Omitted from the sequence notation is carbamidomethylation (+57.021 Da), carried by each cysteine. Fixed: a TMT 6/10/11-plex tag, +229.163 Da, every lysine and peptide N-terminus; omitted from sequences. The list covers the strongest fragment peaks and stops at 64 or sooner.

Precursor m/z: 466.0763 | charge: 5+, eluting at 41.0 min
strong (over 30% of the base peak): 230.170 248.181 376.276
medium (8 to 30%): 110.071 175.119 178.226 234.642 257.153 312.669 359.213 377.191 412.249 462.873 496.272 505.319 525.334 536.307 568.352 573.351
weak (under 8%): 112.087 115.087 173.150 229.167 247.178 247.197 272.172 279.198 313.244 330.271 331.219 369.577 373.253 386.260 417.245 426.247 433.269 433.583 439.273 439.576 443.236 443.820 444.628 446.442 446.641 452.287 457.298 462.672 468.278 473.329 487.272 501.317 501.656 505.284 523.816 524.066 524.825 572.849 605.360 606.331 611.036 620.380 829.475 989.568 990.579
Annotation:
ion	m/z
y(1) +K	376.276
y(2) +E	505.319
y(5)^2 +AKD	524.825
y(6)^2 +P	573.351
y(7)^3 +K	501.656
y(8)^3 +A	525.334
y(9)^3 +E	568.352
y(10)^3 +Q	611.036
b(1) +E	359.213
b(2) +H	496.272
b(3)^2 +Q	312.669
b(4)^2 +E	377.191
a(1)	331.219
a(2)	468.278
parent-NH3^5	462.672
immonium H	110.071
cleaved tag	230.170
parent-NH3^5 iso1	462.873
Best hit: EHQEAKPAKDEK 99%
Chemical formula: C91[13C]16H176N22[15N]4O30; Precursor mass error: -0.5 ppm; Backbone bonds with an ion: 9 of 11; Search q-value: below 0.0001; From protein: E3 ubiquitin-protein ligase RBBP6 (Rbbp6, P97868); Organism: Mus musculus; Precursor neutral mass: 2325.345 Da

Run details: This sample is of Mus musculus origin. Phosphoproteomic comparison of IRE1 knockout mouse embryonic fibroblasts with knockout cells re-expressing HA-tagged IRE1, grown in 25 mM glucose medium. Biological replicates of both genotypes were TMT-labelled, pooled and analysed in a single multiplexed run after phosphopeptide enrichment. Conditions of this sample: strain: mouse embryonic fibroblasts; material: cells; medium: 25 mM glucose medium; extract: Fe-NTA phosphopeptide enrichment; mixed genotypes: IRE1 knockout and IRE1 knockout with IRE1-HA re-expression. Proteolysis: trypsin. The measurements used Orbitrap Fusion Lumos as the mass spectrometer and HCD for fragmentation.